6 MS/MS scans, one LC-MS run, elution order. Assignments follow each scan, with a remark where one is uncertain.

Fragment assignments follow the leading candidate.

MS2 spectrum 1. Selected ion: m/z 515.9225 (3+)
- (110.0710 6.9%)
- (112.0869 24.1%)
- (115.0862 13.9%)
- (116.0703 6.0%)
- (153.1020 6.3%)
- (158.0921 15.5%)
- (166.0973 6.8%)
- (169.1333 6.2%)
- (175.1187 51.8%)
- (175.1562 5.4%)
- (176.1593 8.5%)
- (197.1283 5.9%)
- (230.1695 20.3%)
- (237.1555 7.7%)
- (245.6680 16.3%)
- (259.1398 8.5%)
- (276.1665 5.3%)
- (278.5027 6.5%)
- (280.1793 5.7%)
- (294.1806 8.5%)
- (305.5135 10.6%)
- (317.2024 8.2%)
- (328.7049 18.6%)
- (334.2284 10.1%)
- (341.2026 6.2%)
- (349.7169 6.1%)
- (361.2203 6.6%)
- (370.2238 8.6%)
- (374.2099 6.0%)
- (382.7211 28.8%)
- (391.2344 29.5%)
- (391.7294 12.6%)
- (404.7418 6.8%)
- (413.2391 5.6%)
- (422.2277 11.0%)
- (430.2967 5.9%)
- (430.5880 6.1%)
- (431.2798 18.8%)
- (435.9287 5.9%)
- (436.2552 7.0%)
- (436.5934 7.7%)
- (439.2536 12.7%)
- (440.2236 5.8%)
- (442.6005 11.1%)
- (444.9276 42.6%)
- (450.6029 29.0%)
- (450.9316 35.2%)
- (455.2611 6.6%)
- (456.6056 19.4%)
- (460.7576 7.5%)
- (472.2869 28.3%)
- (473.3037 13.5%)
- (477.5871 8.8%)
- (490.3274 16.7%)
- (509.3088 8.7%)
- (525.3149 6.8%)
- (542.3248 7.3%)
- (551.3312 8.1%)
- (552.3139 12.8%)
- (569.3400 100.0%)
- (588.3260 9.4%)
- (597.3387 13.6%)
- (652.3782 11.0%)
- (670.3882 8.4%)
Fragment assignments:
mz,ion
175.1187,y1 +R
276.1665,y2 +T
472.2869,y4 +PV
569.3400,y5 +P
317.2024,b1 +[TMT6plex]-S
473.3037,b2 +R
237.1555,b2++
158.0921,y1-NH3
259.1398,y2-NH3
455.2611,y4-NH3
551.3312,y5-H2O
552.3139,y5-NH3
652.3782,y6-H3PO4
404.7418,y7-H3PO4++
542.3248,b3-H3PO4
349.7169,b4-H3PO4++
440.2236,b5-H3PO4++
294.1806,internal PPV
112.0869,immonium R-NH3
230.1695,cleaved tag
Interpretation: [TMT6plex]-SRS[Phospho]RT[Phospho]PPVTR
ID confidence: 98%
Alternative assignments: nothing close
Mods: a TMT 6/10/11-plex tag on the N-terminus, phosphorylation on S3 and phosphorylation on T5 | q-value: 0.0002

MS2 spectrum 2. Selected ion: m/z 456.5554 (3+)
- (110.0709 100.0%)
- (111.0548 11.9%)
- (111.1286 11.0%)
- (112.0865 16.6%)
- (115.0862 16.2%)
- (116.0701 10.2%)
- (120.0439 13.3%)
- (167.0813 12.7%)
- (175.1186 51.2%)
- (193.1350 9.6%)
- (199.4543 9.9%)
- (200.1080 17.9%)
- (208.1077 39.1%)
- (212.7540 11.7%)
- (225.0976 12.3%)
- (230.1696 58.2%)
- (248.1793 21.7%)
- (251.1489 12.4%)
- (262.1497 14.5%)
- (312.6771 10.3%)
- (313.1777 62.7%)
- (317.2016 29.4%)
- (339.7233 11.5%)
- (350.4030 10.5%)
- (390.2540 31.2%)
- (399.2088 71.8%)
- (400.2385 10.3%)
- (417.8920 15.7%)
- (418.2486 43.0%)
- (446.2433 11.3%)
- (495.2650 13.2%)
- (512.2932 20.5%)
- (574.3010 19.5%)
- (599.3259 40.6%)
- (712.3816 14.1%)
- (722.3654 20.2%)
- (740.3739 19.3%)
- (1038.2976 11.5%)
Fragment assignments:
mz,ion
175.1186,y1 +R
262.1497,y2 +S
399.2088,y3 +H
200.1080,y3++
512.2932,y4 +L
599.3259,y5 +S
317.2016,b1 +[TMT6plex]-S
418.2486,b2 +T
495.2650,y4-NH3
400.2385,b2-H2O
574.3010,b4-H3PO4
390.2540,a2
225.0976,internal HS
251.1489,internal LH
110.0709,immonium H
112.0865,immonium R-NH3
230.1696,cleaved tag
Interpretation: [TMT6plex]-STSS[Phospho]PSLHSR
ID confidence: 80%
Alternative assignments: [TMT6plex]-STS[Phospho]SPSLHSR (confidence 15%)
These differ only in where the modification sits.

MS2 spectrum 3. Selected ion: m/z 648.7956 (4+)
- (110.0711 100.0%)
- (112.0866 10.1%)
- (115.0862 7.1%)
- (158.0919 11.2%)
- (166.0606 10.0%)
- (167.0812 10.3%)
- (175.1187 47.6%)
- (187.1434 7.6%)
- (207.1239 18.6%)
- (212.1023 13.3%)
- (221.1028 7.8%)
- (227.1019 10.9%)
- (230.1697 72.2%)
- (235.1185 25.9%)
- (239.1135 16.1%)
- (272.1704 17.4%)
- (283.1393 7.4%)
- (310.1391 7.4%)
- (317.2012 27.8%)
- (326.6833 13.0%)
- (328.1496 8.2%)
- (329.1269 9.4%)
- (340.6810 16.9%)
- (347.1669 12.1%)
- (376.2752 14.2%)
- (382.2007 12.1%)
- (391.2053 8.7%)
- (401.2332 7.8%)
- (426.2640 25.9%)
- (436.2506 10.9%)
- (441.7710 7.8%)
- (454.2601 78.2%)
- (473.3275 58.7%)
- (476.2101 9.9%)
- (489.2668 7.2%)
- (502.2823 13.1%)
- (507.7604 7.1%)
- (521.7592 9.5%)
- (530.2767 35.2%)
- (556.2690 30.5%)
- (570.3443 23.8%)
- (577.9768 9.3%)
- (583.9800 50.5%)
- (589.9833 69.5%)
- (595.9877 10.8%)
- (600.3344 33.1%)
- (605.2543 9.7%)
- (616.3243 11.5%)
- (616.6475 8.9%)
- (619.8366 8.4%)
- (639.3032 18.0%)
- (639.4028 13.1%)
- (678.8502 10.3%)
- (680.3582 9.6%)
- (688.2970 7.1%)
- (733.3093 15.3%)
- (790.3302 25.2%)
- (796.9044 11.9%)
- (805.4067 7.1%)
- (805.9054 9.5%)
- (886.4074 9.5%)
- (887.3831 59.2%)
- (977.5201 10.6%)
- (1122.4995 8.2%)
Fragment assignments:
mz,ion
175.1187,y1 +R
347.1669,y3 +GD
476.2101,y4 +E
605.2543,y5 +E
733.3093,y7 +GA
790.3302,y8 +G
887.3831,y9 +P
317.2012,b1 +[TMT6plex]-S
454.2601,b2 +H
680.3582,b4 +PE
340.6810,b4++
158.0919,y1-NH3
436.2506,b2-H2O
382.2007,b5-H3PO4++
977.5201,b7-H3PO4
489.2668,b7-H3PO4++
426.2640,a2
212.1023,internal PGG
283.1393,internal PGGA
110.0711,immonium H
112.0866,immonium R-NH3
230.1697,cleaved tag
Interpretation: [TMT6plex]-SHPET[Phospho]LTHTASPHPGGAEEGDR
ID confidence: 60%
Alternative assignments: [TMT6plex]-SHPETLT[Phospho]HTASPHPGGAEEGDR (confidence 20%); [TMT6plex]-SHPETLTHTAS[Phospho]PHPGGAEEGDR (confidence 10%)
These differ only in where the modification sits.

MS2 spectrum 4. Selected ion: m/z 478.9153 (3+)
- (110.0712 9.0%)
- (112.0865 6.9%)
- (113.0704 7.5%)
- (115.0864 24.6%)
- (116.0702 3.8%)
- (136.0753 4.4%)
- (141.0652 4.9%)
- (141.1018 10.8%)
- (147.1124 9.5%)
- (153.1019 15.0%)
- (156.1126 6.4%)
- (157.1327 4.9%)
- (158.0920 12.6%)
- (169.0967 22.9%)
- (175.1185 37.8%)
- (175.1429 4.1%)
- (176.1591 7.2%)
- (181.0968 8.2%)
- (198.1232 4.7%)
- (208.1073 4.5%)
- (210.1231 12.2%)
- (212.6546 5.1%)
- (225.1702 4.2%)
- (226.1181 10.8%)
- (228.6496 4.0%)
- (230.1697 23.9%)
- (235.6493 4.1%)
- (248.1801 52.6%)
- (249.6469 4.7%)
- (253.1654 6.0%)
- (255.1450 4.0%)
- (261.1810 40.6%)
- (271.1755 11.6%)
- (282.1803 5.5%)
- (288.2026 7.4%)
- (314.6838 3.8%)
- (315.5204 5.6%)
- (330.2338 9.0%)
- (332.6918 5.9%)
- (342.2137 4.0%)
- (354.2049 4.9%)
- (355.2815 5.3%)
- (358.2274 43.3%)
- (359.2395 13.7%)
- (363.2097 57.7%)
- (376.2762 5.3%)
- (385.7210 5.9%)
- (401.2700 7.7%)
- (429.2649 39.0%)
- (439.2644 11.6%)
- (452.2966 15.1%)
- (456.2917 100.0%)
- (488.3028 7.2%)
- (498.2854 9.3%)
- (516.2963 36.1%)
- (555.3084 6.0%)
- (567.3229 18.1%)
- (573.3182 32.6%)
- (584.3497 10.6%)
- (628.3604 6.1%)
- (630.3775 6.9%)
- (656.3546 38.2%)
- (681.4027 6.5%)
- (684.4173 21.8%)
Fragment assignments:
mz,ion
175.1185,y1 +R
288.2026,y2 +L
359.2395,y3 +A
456.2917,y4 +P
228.6496,y4++
584.3497,y5 +Q
681.4027,y6 +P
358.2274,b1 +[TMT6plex]-Q
429.2649,b2 +A
516.2963,b3 +S
573.3182,b4 +G
158.0920,y1-NH3
271.1755,y2-NH3
342.2137,y3-NH3
439.2644,y4-NH3
567.3229,y5-NH3
332.6918,y6-NH3++
498.2854,b3-H2O
555.3084,b4-H2O
656.3546,b5-H3PO4
330.2338,a1
401.2700,a2
488.3028,a3
141.1018,internal PA-CO
169.0967,internal PA
198.1232,internal PQ-CO
226.1181,internal PQ
282.1803,internal PAL
112.0865,immonium R-NH3
230.1697,cleaved tag
Interpretation: [TMT6plex]-QASGT[Phospho]PQPALR
ID confidence: 99%
Alternative assignments: nothing close
Mods: a TMT 6/10/11-plex tag on the N-terminus and phosphorylation on T5 | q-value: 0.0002

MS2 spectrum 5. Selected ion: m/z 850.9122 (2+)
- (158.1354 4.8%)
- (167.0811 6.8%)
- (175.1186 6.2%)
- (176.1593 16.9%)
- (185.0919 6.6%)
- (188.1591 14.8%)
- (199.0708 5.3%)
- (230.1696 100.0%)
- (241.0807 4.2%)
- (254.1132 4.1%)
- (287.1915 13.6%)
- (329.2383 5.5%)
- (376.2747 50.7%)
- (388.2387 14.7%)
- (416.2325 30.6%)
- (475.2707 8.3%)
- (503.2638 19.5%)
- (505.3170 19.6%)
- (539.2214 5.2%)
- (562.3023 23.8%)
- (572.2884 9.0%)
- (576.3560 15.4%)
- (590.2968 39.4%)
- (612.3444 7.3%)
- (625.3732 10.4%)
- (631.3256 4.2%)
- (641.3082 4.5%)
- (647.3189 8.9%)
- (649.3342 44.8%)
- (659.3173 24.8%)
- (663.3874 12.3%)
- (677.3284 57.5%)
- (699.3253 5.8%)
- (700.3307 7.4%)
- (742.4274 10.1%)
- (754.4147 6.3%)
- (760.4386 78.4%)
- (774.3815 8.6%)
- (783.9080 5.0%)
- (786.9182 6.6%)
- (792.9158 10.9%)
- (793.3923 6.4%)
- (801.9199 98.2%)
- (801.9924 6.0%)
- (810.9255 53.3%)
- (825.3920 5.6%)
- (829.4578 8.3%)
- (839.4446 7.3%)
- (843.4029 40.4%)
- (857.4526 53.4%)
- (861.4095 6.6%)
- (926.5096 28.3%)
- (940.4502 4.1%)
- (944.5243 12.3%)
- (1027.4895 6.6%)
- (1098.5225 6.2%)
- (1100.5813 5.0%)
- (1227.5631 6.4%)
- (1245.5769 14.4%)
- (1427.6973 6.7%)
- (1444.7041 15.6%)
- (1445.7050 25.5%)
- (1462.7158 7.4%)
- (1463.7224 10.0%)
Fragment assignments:
mz,ion
376.2747,y1 +K[TMT6plex]
505.3170,y2 +E
576.3560,y3 +A
663.3874,y4 +S
760.4386,y5 +P
287.1915,b1 +[TMT6plex]-G
416.2325,b2 +E
503.2638,b3 +S
590.2968,b4 +S
677.3284,b5 +S
774.3815,b6 +P
742.4274,y5-H2O
829.4578,y6-H3PO4
926.5096,y7-H3PO4
1100.5813,y9-H3PO4
572.2884,b4-H2O
659.3173,b5-H2O
843.4029,b7-H3PO4
940.4502,b8-H3PO4
1027.4895,b9-H3PO4
1098.5225,b10-H3PO4
1227.5631,b11-H3PO4
388.2387,a2
475.2707,a3
562.3023,a4
649.3342,a5
801.9199,p-H3PO4++
167.0811,internal SP-H2O
185.0919,internal SP
230.1696,cleaved tag
Interpretation: [TMT6plex]-GESSSPS[Phospho]PSAEK[TMT6plex]
ID confidence: 99%
Alternative assignments: nothing close
Mods: a TMT 6/10/11-plex tag on the N-terminus, phosphorylation on S7 and a TMT 6/10/11-plex tag on K12 | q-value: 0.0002

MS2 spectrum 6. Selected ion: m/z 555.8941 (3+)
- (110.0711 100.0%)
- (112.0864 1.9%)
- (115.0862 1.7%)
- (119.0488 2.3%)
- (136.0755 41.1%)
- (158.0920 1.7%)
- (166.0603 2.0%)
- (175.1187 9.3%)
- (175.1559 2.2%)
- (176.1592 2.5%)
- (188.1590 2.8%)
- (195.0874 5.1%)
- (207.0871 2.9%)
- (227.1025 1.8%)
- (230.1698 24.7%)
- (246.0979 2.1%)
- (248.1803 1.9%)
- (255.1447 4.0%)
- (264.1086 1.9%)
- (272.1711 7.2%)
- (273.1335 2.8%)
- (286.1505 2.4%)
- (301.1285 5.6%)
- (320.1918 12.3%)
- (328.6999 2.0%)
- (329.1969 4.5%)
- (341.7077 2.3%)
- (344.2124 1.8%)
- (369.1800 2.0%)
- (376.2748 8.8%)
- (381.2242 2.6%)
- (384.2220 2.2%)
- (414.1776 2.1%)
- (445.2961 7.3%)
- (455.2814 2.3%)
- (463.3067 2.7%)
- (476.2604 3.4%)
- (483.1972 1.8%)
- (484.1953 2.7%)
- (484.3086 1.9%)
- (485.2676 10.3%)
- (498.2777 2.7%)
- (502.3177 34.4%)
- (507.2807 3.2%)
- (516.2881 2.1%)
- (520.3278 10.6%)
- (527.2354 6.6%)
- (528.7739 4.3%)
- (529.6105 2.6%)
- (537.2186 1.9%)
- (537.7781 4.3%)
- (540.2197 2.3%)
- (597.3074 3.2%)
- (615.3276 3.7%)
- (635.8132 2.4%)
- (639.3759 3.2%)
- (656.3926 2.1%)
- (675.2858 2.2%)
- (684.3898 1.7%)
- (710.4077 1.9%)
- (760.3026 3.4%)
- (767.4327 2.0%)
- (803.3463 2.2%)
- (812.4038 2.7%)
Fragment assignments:
mz,ion
376.2748,y1 +K[TMT6plex]
369.1800,y4++ +HGS[Phospho]
414.1776,b3 +[Acetyl]-AYH
445.2961,y2-H3PO4
502.3177,y3-H3PO4
639.3759,y4-H3PO4
320.1918,y4-H3PO4++
710.4077,y5-H3PO4
767.4327,y6-H3PO4
384.2220,y6-H3PO4++
483.1972,b4-H3PO4
540.2197,b5-H3PO4
760.3026,b7-H3PO4
195.0874,internal HG
273.1335,internal YH-CO
301.1285,internal YH
110.0711,immonium H
136.0755,immonium Y
230.1698,cleaved tag
Interpretation: [Acetyl]-AYHS[Phospho]GYGAHGS[Phospho]K[TMT6plex]
ID confidence: 98%
Alternative assignments: nothing close
Mods: acetylation on the N-terminus, phosphorylation on S4, phosphorylation on S11 and a TMT 6/10/11-plex tag on K12

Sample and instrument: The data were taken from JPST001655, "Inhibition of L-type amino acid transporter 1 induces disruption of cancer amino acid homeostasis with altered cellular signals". Sample source (organism): Homo sapiens. Sample details: material: biliary tract cancer cells; strain: KKU-100; time: 30 min; extract: Fe(III)-IMAC phosphopeptide enrichment. The digest was prepared with trypsin. The spectra were recorded on Q Exactive.